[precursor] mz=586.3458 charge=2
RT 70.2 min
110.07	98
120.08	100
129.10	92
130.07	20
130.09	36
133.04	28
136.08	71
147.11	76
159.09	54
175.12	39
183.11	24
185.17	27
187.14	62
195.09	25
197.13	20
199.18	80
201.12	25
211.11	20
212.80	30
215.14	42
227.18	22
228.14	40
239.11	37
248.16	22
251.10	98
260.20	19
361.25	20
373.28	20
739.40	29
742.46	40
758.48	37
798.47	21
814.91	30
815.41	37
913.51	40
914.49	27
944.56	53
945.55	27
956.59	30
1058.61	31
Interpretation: INWGNIIITK
Confidence: very high, 99%
Could also be: none in contention
Calculated monoisotopic mass: 1170.6761 Da
Precursor error: +0.8 ppm
Explained intensity: 29%
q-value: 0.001
Explained peaks:
110.07	98 none
120.08	100 none
129.10	92 y1-18
130.07	20 none
130.09	36 y1-17
133.04	28 none
136.08	71 none
147.11	76 y1
159.09	54 imm W
175.12	39 none
183.11	24 none
185.17	27 none
187.14	62 none
195.09	25 none
197.13	20 none
199.18	80 none
201.12	25 none
211.11	20 b2-17
212.80	30 none
215.14	42 none
227.18	22 none
228.14	40 b2
239.11	37 none
248.16	22 y2
251.10	98 none
260.20	19 none
361.25	20 y3
373.28	20 none
739.40	29 none
742.46	40 none
758.48	37 y7
798.47	21 none
814.91	30 none
815.41	37 none
913.51	40 none
914.49	27 none
944.56	53 y8
945.55	27 none
956.59	30 none
1058.61	31 y9

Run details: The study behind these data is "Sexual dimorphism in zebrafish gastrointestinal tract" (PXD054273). The analysed material came from Danio rerio. GI tract homogenized in 1% SDS with sonication; proteins run ~2 cm into 12% SDS-PAGE, in-gel reduction, alkylation and trypsin digestion; peptides extracted with formic acid/acetonitrile; label-free LC-MS/MS on Q Exactive HF. The sample: material: gastrointestinal tract. Cleaved with trypsin. Recorded with HCD fragmentation (instrument: Q Exactive HF).